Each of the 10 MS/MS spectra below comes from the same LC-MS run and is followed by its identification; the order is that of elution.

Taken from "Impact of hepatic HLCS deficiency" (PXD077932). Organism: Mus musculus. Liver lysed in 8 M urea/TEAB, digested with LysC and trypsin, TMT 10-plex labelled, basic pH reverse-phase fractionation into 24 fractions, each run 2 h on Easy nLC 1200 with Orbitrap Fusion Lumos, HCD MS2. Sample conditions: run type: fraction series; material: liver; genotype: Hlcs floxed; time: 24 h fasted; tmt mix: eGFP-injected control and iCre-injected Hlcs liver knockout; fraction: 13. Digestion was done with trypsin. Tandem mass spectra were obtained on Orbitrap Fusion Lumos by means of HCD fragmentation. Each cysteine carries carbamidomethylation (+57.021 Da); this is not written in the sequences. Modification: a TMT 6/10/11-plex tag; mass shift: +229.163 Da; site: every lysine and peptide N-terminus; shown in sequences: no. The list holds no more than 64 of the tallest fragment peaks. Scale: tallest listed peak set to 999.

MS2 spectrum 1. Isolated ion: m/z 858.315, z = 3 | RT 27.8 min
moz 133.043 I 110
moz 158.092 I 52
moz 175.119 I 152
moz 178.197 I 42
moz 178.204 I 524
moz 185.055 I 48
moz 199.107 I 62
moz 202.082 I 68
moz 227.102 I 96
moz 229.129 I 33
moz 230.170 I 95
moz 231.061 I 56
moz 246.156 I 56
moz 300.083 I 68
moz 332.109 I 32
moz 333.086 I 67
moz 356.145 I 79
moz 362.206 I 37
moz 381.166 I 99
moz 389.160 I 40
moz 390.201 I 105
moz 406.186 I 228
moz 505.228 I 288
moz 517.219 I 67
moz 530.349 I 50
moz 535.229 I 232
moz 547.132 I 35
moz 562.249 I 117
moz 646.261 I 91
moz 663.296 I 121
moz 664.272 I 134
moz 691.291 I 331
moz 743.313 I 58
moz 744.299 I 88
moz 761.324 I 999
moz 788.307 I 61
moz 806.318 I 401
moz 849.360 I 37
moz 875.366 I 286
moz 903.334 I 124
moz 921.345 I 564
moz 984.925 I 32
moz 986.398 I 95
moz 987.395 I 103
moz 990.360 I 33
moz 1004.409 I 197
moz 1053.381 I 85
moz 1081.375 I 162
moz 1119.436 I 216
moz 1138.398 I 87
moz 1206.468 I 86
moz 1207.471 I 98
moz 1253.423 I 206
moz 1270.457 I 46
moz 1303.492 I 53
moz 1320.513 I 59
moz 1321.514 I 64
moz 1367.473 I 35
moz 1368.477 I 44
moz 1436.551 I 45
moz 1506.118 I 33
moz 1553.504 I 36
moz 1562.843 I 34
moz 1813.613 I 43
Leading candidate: CDGEDDCGDNSDENPEECAR (prob. 99%)
Mods: only the fixed ones
Intensity explained: 86%
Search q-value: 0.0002
Protein match: Prolow-density lipoprotein receptor-related protein 1 (Lrp1, Q91ZX7)
Measured neutral mass: 2571.923 Da
Annotation:
ion	m/z
y6	761.324
b6	921.345
b5	806.318
b4	691.291
b2	505.228
y7	875.366
y4	535.229
y3	406.186
y9	1119.436
b9	1253.423
y8	1004.409
b7	1081.375
y1	175.119
y5	664.272
b6-H2O	903.334
a4	663.296
b3	562.249
imm C(cam)	133.043
b1	390.201
y8-H2O 13C	987.395
y6^2+	381.166
y10 13C	1207.471
int(PE)	227.102
intact tag	230.170
y8-H2O	986.398
y5-H2O	646.261
y6-NH3	744.299
b8	1138.398
y10	1206.468
a7	1053.381
int(PEE)	356.145
int(NS)	202.082
int(DCG)	333.086
y4-H2O	517.219
y11 13C	1321.514
int(PE-CO)	199.107
b5-H2O	788.307
y11	1320.513
y6-H2O	743.313
y2	246.156
int(DD)	231.061
y11-NH3	1303.492
y1-NH3	158.092
b10 13C	1368.477
y3-NH3	389.160
a1	362.206
b10	1367.473
y2-NH3	229.129
int(SDE)	332.109

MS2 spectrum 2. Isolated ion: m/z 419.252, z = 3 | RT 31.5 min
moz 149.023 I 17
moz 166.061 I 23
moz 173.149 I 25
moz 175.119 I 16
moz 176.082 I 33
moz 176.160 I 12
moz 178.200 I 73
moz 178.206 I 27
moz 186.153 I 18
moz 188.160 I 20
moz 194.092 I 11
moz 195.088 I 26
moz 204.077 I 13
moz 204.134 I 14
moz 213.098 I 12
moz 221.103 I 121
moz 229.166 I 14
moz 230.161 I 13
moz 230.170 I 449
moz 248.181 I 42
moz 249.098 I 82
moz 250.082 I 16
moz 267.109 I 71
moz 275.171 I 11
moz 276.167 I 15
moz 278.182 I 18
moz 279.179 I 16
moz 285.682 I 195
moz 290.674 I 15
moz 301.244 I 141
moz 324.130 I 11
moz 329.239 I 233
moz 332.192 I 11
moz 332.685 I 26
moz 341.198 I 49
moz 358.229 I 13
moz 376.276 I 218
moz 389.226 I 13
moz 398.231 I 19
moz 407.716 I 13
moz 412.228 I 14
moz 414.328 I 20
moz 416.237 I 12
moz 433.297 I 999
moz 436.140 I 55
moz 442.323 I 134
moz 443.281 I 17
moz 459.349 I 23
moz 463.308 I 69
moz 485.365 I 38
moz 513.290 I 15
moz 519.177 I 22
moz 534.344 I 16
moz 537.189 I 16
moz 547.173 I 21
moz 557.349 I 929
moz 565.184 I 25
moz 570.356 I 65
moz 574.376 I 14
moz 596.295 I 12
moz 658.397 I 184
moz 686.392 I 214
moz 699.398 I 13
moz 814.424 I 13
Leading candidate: VLDEHGK (prob. 99%)
Mods: only the fixed ones
Intensity explained: 80%
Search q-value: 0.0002
Protein match: Serine incorporator 5 (Serinc5, Q8BHJ6)
Measured neutral mass: 1254.734 Da
Annotation:
ion	m/z
y2	433.297
b3	557.349
intact tag	230.170
b1	329.239
y1	376.276
b4	686.392
y3^2+	285.682
a4	658.397
a1	301.244
b2	442.323
int(EH-H2O)	249.098
int(EH)	267.109
y3	570.356
y4-H2O^2+	341.198
int(HG)	195.088
a2	414.328
b5^2+	412.228
y5	814.424
y5^2+	407.716
y4	699.398
int(EHG)	324.130

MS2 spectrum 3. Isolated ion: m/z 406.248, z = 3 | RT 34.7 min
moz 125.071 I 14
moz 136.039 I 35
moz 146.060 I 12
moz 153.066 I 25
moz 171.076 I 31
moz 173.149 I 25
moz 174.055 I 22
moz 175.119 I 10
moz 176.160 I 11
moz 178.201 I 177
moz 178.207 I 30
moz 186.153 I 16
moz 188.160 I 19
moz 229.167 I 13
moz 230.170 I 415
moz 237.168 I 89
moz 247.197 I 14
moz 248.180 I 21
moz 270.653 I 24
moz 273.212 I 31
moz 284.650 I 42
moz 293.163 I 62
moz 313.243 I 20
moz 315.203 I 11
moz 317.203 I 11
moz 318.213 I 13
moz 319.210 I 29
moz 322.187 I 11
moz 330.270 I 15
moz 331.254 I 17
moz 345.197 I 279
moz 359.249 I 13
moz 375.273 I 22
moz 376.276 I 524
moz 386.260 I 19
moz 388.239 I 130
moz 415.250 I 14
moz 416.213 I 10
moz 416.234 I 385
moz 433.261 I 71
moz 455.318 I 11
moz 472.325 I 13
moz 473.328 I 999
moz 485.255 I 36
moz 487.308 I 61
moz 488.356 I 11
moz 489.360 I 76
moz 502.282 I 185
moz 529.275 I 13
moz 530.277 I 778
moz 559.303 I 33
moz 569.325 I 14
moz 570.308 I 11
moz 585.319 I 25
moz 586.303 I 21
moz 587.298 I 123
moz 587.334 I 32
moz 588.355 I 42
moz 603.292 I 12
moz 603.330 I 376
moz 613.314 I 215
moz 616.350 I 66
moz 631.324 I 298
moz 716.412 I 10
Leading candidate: DANTLPK (prob. 95%)
Mods: only the fixed ones
Intensity explained: 76%
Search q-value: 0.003
Measured neutral mass: 1215.722 Da
Annotation:
ion	m/z
y2	473.328
b3	530.277
y1	376.276
intact tag	230.170
b2	416.234
a4	603.330
b4	631.324
b1	345.197
b4-H2O	613.314
a3	502.282
a2	388.239
y2^2+	237.168
y1-NH3	359.249
a1	317.203
y2-H2O	455.318

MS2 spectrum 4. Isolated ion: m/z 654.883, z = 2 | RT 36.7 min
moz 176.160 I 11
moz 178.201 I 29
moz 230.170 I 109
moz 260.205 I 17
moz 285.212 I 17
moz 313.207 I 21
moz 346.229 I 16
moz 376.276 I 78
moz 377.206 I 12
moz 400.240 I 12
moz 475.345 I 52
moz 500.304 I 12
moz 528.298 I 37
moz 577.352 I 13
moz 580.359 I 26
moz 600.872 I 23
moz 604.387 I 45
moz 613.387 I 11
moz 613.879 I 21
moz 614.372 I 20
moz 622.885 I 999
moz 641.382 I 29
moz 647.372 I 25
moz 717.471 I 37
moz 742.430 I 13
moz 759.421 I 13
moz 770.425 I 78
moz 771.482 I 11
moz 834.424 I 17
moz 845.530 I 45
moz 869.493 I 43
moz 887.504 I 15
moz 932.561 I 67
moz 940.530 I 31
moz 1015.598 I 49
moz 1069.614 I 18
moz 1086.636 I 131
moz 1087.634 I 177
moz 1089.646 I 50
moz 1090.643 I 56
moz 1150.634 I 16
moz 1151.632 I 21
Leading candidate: M[Oxidation]SQLEVK (prob. 90%)
Mods: oxidation on M1
Intensity explained: 66%
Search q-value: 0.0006
Protein match: Desmoplakin (Dsp, E9Q557)
Measured neutral mass: 1307.751 Da
Annotation:
ion	m/z
precursor-CH4SO^2+	622.885
intact tag	230.170
b5-CH4SO	770.425
y1	376.276
y6	932.561
y2	475.345
y3	604.387
y5	845.530
b6-CH4SO	869.493
y4	717.471
b3-CH4SO	528.298
b4-CH4SO	641.382
b5	834.424
b2-CH4SO	400.240
b1	377.206

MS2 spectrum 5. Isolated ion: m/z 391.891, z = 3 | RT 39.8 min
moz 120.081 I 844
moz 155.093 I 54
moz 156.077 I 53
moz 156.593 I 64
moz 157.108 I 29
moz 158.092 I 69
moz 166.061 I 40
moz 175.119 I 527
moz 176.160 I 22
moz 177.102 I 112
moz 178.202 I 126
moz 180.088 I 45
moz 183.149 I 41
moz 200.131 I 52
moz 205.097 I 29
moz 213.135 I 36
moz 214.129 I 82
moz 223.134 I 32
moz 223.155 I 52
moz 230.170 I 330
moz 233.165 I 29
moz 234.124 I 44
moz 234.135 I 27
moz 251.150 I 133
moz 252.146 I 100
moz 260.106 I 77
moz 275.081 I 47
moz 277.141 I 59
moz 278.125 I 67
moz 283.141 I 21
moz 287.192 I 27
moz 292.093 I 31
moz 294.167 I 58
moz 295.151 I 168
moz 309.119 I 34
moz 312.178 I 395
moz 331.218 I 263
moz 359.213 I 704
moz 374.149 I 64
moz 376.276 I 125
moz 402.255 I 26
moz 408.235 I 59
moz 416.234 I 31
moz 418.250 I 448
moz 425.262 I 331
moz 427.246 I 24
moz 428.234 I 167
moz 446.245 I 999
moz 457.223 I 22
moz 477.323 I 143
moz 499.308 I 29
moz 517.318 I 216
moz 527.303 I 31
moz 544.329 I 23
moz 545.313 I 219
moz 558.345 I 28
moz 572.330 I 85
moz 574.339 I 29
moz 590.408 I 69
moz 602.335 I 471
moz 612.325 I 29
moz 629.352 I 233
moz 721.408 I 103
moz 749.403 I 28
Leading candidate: ESVGFLHR (prob. 99%)
Mods: only the fixed ones
Intensity explained: 80%
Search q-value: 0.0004
Protein match: Indoleamine 2,3-dioxygenase 2 (Ido2, Q8R0V5)
Measured neutral mass: 1172.651 Da
Annotation:
ion	m/z
b2	446.245
imm F	120.081
b1	359.213
y1	175.119
b4	602.335
a2	418.250
y2	312.178
y3	425.262
intact tag	230.170
a1	331.218
y5	629.352
b3	545.313
a3	517.318
y2-NH3	295.151
b2-H2O	428.234
int(LH)	251.150
int(GF-CO)	177.102
a5	721.408
y4	572.330
y1-NH3	158.092
y2^2+	156.593
y2-H2O	294.167
int(LH-CO)	223.155
y3^2+	213.135
b3-H2O	527.303
int(GF)	205.097
a4	574.339
y1-H2O	157.108
y5-NH3	612.325
b5	749.403

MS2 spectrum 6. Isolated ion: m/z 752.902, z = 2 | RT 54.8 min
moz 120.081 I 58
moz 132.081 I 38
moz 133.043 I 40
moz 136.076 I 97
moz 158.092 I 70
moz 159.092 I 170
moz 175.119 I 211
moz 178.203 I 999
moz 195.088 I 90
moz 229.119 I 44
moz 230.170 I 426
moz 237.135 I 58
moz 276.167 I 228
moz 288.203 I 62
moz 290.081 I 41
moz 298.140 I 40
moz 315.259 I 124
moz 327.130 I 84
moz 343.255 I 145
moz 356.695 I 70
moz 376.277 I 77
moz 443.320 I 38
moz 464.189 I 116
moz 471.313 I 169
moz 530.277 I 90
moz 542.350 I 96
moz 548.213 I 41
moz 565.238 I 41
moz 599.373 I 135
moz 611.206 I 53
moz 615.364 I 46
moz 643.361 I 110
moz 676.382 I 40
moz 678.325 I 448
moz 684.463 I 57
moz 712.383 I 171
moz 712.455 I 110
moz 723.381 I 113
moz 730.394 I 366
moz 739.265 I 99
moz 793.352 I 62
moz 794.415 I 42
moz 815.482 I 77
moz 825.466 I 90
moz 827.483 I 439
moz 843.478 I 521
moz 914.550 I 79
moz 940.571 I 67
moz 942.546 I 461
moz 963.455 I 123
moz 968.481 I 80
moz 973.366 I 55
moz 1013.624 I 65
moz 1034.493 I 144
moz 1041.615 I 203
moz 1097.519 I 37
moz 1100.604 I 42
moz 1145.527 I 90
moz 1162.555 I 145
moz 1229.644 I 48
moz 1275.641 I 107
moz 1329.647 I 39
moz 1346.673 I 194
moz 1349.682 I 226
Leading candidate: LQAGIDLCETR (prob. 99%)
Mods: only the fixed ones
Intensity explained: 40%
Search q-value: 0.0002
Protein match: Isoaspartyl peptidase/L-asparaginase (Asrgl1, Q8C0M9)
Measured neutral mass: 1503.789 Da
Annotation:
ion	m/z
y5	678.325
b6	827.483
intact tag	230.170
y2	276.167
y1	175.119
b2	471.313
y10	1162.555
b1	343.255
y9	1034.493
b4	599.373
a1	315.259
y8	963.455
b5	712.455
b3	542.350
y10-NH3	1145.527
y1-NH3	158.092
b7	940.571
y6	793.352
a5	684.463
b9	1229.644
b8	1100.604
y4	565.238
y4-NH3	548.213
imm C(cam)	133.043
a2	443.320

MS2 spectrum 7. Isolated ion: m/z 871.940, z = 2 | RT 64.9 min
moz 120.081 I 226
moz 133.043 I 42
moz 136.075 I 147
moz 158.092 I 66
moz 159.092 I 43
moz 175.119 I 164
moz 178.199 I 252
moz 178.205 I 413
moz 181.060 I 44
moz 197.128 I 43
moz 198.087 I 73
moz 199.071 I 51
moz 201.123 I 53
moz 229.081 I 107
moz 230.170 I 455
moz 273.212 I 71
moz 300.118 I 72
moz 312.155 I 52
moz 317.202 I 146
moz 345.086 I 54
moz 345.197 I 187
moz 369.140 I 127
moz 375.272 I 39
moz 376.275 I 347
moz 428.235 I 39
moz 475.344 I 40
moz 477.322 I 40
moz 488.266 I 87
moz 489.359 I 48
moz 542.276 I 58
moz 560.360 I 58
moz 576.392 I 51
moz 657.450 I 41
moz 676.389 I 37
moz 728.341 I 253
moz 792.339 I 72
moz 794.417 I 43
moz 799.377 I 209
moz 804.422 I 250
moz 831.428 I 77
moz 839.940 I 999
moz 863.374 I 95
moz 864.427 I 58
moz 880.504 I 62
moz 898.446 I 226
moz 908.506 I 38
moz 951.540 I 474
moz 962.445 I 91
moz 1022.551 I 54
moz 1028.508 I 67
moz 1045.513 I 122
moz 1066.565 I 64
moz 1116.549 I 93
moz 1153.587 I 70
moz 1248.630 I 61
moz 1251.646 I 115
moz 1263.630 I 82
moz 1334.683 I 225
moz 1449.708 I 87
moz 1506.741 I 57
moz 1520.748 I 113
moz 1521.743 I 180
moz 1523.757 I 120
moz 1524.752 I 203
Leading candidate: DM[Oxidation]NADAVFAFQLR (prob. 99%)
Mods: oxidation on M2
Intensity explained: 53%
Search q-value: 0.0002
Measured neutral mass: 1741.865 Da
Annotation:
ion	m/z
precursor-CH4SO^2+	839.940
y8	951.540
intact tag	230.170
b5-CH4SO	728.341
imm F	120.081
b7-CH4SO	898.446
y12-CH4SO	1334.683
b6-CH4SO	799.377
b1	345.197
y1	175.119
a1	317.202
b8-CH4SO	1045.513
y11	1251.646
b6	863.374
b9-CH4SO	1116.549
b7	962.445
b5	792.339
y1-NH3	158.092
y9	1066.565
y7	880.504
b3-CH4SO	542.276
b2-CH4SO	428.235

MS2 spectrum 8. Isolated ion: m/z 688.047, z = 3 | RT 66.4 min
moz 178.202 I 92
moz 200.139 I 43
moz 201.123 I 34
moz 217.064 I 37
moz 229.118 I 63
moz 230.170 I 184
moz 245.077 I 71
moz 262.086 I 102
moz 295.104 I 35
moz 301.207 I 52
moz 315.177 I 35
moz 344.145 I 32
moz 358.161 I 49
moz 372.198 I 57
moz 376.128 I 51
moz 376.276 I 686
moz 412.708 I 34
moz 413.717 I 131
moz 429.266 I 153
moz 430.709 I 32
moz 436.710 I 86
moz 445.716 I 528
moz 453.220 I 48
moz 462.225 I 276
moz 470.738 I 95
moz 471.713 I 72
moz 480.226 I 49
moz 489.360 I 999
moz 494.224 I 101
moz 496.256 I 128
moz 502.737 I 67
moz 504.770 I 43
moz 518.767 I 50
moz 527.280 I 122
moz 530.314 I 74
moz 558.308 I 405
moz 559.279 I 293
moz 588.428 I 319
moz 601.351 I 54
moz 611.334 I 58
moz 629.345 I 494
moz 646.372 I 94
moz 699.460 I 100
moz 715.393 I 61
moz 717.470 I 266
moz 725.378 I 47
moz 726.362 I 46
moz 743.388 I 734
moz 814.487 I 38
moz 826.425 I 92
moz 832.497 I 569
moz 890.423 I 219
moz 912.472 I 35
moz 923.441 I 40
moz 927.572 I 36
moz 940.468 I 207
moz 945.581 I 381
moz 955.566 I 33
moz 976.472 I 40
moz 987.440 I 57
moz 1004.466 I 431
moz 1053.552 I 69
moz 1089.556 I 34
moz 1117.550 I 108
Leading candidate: AQEANM[Oxidation]NLLDEVLK (prob. 99%)
Mods: oxidation on M6
Intensity explained: 74%
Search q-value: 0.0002
Protein match: Alpha-aminoadipic semialdehyde synthase, mitochondrial (Aass, Q99K67)
Measured neutral mass: 2061.119 Da
Annotation:
ion	m/z
y2	489.360
b5	743.388
y1	376.276
y5	832.497
b4	629.345
b7	1004.466
b3	558.308
y6	945.581
y3	588.428
y4	717.470
b6	890.423
b7-CH4SO	940.468
intact tag	230.170
b2	429.266
b8	1117.550
int(NM[Oxidation])	262.086
y4-H2O	699.460
b6-CH4SO	826.425
a3	530.314
int(DE)	245.077
b8-CH4SO	1053.552
int(LD)	229.118
a5	715.393
b4-H2O	611.334
b7-NH3	987.440
a4	601.351
b1	301.207
int(NM[Oxidation]N)	376.128
int(LDE)	358.161
b5-H2O	725.378
b5-NH3	726.362
a7	976.472
y5-H2O	814.487
y6-H2O	927.572
a8	1089.556
int(LD-CO)	201.123
int(DEV)	344.145

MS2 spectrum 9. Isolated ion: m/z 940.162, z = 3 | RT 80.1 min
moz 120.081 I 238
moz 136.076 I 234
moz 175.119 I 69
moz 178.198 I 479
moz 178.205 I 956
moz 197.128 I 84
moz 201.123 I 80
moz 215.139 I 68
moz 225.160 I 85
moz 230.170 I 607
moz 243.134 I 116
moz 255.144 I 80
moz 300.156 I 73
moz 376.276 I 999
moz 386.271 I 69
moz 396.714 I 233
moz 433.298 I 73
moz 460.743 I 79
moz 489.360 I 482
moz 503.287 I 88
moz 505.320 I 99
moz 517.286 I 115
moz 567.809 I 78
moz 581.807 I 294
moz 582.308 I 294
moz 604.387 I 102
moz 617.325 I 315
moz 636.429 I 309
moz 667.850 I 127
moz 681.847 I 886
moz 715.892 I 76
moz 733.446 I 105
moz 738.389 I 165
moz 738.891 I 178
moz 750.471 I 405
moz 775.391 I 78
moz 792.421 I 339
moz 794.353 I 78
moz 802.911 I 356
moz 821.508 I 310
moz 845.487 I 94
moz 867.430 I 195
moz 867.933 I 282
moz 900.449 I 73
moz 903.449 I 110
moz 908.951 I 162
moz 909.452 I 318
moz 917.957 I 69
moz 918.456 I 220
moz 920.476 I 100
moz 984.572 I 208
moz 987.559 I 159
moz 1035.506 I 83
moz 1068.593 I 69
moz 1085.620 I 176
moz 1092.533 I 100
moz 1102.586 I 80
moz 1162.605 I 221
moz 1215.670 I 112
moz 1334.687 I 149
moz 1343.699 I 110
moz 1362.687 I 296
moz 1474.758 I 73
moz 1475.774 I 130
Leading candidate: RYQDQLEAEIEETYANFIK (prob. 99%)
Mods: only the fixed ones
Intensity explained: 73%
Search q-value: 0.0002
Protein match: Atlastin-2 (Atl2, Q6PA06)
Measured neutral mass: 2817.464 Da
Annotation:
ion	m/z
y1	376.276
b9^2+	681.847
intact tag	230.170
y2	489.360
y4	750.471
b11^2+	802.911
b4	792.421
b13-H2O^2+ 13C	909.452
b8^2+	617.325
y5	821.508
y3	636.429
b9	1362.687
b7^2+ 13C	582.308
b7^2+	581.807
b12^2+ 13C	867.933
imm F	120.081
imm Y	136.076
b4^2+	396.714
b7	1162.605
y6	984.572
b12^2+	867.430
b10^2+ 13C	738.891
y7	1085.620
b10^2+	738.389
b13-H2O^2+	908.951
a9	1334.687
b10	1475.774
int(LE)	243.134
b6^2+	517.286
b5-NH3	903.449
y9	1343.699
y4-NH3	733.446
b5	920.476
b5^2+	460.743
b4-NH3	775.391
b1	386.271
b13^2+	917.957
y7-NH3	1068.593
int(LE-CO)	215.139

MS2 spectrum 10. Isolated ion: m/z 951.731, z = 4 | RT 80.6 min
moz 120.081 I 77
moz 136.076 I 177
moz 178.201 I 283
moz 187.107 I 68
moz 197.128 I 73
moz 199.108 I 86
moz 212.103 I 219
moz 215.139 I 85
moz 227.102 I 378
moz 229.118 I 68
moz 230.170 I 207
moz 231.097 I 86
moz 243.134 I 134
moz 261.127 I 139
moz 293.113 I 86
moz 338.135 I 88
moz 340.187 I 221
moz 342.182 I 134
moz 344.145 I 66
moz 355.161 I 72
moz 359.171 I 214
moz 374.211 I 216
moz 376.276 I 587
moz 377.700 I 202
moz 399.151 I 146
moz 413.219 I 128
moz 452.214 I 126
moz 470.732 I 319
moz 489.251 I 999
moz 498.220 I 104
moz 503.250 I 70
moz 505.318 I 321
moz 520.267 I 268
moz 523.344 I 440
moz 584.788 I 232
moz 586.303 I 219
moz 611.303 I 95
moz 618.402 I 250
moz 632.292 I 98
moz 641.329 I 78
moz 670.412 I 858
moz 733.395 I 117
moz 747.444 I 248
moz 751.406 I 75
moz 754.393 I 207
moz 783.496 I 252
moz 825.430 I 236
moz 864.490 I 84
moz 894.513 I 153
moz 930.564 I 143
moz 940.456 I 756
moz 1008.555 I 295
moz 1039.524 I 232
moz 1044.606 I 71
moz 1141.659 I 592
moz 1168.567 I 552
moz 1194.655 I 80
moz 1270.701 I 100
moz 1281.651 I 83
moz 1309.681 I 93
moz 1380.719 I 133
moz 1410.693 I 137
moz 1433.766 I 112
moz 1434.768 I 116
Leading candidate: GSDPPAADVEIEYVTEEPEIYEPNFIFFK (prob. 99%)
Mods: only the fixed ones
Intensity explained: 67%
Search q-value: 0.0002
Protein match: Splicing factor 3B subunit 2 (Sf3b2, Q3UJB0)
Measured neutral mass: 3802.895 Da
Annotation:
ion	m/z
b3	489.251
y3	670.412
b8	940.456
y7	1141.659
y1	376.276
b10	1168.567
y2	523.344
int(EP)	227.102
y4	783.496
b7	825.430
b9	1039.524
int(PEI)	340.187
int(PN)	212.103
b4	586.303
int(PNF)	359.171
b6	754.393
intact tag	230.170
imm Y	136.076
y5	930.564
b12	1410.693
int(EI)	243.134
int(PPAAD)	452.214
y9 13C	1434.768
y9	1433.766
y8	1270.701
int(PEIYE)	632.292
int(EY)	293.113
int(TE)	231.097
int(EP-CO)	199.108
int(EI-CO)	215.139
b11	1281.651
imm F	120.081
int(PAAD)	355.161
y6	1044.606
int(PEIY)	503.250
int(VE)	229.118
int(DVE)	344.145